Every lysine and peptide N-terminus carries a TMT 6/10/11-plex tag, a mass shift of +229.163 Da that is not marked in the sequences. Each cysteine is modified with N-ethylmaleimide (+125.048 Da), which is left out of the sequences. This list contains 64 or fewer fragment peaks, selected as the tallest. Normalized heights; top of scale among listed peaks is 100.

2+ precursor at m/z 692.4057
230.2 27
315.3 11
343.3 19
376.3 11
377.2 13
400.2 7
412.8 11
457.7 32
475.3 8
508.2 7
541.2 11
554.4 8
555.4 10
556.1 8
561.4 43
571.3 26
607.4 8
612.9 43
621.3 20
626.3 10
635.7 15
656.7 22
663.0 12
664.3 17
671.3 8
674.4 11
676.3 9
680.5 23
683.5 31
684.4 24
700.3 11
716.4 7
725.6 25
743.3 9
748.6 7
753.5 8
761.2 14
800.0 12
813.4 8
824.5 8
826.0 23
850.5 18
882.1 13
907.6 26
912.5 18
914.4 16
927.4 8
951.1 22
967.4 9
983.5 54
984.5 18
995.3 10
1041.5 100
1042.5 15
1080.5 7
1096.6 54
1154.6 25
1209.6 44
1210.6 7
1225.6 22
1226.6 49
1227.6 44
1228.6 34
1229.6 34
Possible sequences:
1. LGGNICALLR 99%
PTMs: only the fixed ones
Elemental formula: C58[13C]4H107N16[15N]O16S
Matched intensity: 34%
Bond coverage: 9 of 9
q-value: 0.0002
Protein match: Phosphomevalonate kinase (Pmvk, Q9D1G2)
Residues: 33-42
Measured neutral mass: 1382.797 Da
Annotated peaks:
m/z 700.3: y5+
m/z 813.4: y6+
m/z 927.4: y7+
m/z 984.5: y8+
m/z 1041.5: y9+
m/z 343.3: b1+
m/z 400.2: b2+
m/z 571.3: b4+
m/z 912.5: b6+
m/z 983.5: b7+
m/z 1096.6: b8+
m/z 1209.6: b9+
m/z 967.4: y8-NH3+
m/z 315.3: a1+
m/z 683.5: prec-H2O++
m/z 1042.5: y9+ 13C
m/z 1210.6: b9+ 13C

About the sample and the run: The specimen is from Mus musculus. Cleavage enzyme: trypsin. Recorded with CID fragmentation (instrument: LTQ Orbitrap Velos). The fragment scans are low resolution (about ±0.5 m/z).